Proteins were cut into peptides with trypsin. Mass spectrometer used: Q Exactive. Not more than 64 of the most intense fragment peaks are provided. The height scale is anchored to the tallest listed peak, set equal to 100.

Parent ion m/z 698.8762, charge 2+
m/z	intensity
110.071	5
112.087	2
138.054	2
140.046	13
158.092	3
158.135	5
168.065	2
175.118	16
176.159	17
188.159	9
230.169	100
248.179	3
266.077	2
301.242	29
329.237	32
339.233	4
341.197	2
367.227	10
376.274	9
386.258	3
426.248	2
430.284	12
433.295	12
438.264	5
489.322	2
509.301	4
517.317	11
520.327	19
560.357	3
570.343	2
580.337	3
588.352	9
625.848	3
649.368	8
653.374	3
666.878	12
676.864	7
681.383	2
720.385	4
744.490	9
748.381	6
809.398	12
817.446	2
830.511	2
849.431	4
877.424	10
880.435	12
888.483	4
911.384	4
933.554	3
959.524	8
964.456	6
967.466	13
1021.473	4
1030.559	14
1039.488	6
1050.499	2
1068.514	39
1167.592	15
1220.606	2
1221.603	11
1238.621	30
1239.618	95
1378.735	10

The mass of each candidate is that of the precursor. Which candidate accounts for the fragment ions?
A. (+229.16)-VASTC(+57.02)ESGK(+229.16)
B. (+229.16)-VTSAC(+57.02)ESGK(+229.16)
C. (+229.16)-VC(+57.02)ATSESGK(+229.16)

The answer is B. Matching b and y ions: 12 for A, 16 for B and 10 for C.

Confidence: very high, 99%
Labelled peaks: whole tag 230.169 | a1 301.242 | b1 329.237 | y1 376.274 | b2 430.284 | y2 433.295 | a3 489.322 | b3 517.317 | y3 520.327 | a4 560.357 | b4-H2O 570.343 | b4 588.352 | y4 649.368 | a5 720.385 | b5 748.381 | y5 809.398 | a6 849.431 | b6 877.424 | y6 880.435 | b7 964.456 | y7 967.466 | b8 1021.473 | y8-H2O 1050.499 | y8 1068.514